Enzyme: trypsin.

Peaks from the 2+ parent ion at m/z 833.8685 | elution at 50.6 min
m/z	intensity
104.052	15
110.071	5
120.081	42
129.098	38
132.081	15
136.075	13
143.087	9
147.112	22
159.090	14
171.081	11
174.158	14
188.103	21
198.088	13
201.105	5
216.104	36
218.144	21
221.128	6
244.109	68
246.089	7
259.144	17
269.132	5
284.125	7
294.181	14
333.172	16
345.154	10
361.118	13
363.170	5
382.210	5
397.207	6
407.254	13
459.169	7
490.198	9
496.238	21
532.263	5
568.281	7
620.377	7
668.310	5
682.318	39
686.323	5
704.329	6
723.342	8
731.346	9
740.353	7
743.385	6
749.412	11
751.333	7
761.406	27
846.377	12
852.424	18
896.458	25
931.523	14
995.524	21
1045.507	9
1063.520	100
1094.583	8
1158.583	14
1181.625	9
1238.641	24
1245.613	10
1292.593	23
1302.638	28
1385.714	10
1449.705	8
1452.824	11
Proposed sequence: GWMNDPNGLWYDAK
Conf.: very high
Mods: none
Precursor mass error: -1.3 ppm
Backbone bonds with an ion: 8 of 13
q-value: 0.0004
Observed mass: 1665.722 Da
Peptide ends: one end was not made by the enzyme
Peak identities:
  1063.520 y9
  244.109 b2
  682.318 y5
  1292.593 y11
  147.112 y1
  496.238 y4
  852.424 y7
  333.172 y3
  104.052 imm. M
  159.090 imm. W
  136.075 imm. Y
  361.118 internal MND
  1045.507 y9-H2O
  731.346 internal PNGLWY
  382.210 internal PNGL
  532.263 y9 2+